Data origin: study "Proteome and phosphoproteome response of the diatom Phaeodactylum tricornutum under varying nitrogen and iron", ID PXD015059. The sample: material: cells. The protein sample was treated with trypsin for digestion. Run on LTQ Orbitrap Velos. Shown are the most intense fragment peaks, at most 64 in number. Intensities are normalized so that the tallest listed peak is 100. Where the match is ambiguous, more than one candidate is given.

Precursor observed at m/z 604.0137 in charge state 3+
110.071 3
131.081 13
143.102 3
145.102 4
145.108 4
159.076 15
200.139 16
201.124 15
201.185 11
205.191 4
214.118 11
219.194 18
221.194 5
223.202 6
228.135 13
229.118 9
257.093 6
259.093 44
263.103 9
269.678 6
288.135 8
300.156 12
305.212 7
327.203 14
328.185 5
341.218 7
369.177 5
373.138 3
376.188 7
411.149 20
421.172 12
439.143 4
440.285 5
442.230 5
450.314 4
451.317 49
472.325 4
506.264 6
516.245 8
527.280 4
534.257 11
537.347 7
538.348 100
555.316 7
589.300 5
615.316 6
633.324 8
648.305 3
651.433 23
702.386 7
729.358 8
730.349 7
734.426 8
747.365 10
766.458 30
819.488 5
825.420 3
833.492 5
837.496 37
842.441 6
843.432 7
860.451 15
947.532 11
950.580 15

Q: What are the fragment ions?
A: 451.317 y1 +K[+304.2054], 538.348 y2 +S, 269.678 y2²⁺, 651.433 y3 +L, 766.458 y4 +D, 837.496 y5 +A, 950.580 y6 +L, 159.076 b2 +GT, 421.172 b4 +FD, 534.257 b5 +L, 633.324 b6 +V, 747.365 b7 +N, 860.451 b8 +I, 819.488 y5-H2O, 288.135 b3-H2O, 516.245 b5-H2O, 615.316 b6-H2O, 729.358 b7-H2O, 842.441 b8-H2O, 131.081 a2, 200.139 NI-CO internal, 201.124 LS internal, 214.118 VN internal, 228.135 NI internal, 229.118 DL internal, 263.103 FD internal, 300.156 LAD internal, 327.203 LVN internal, 328.185 DLV internal, 341.218 NIL internal, 376.188 FDL internal, 440.285 LVNI internal, 442.230 DLVN internal, 305.212 cleaved tag

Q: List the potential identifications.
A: {"GTFDLVNILADLSK[+304.2054]": "99%"}

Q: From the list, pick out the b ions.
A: b2, b4, b5, b6, b7 and b8.

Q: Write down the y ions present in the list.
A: y1, y2, y3, y4, y5 and y6.

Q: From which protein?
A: Phosphoglycerate kinase (PGK1, Q9M7P7), residues 374 to 387.